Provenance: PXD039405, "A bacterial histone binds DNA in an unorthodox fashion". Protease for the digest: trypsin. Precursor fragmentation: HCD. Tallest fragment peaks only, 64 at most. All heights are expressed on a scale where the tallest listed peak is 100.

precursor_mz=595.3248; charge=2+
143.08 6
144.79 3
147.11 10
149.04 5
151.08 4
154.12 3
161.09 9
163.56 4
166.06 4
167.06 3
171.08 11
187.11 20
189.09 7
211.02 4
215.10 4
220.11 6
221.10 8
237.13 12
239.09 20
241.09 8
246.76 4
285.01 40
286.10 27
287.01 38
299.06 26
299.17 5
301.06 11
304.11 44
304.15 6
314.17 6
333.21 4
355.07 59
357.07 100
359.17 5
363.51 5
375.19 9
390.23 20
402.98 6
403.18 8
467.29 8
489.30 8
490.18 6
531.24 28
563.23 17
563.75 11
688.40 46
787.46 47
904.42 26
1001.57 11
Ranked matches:
- STDVVAQVGK[Carboxymethyl]K: 70%
- STDVVAQVGKK[Carboxymethyl]: 5%
Measured neutral mass: 1188.635 Da
Peaks accounted for (first sequence):
147.11,y1
333.21,y2
390.23,y3
489.30,y4
688.40,y6
787.46,y7
1001.57,y9
189.09,b2
304.11,b3
403.18,b4
171.08,b2-H2O
286.10,b3-H2O
161.09,a2
375.19,a4
299.17,internal VAQ
314.17,internal DVV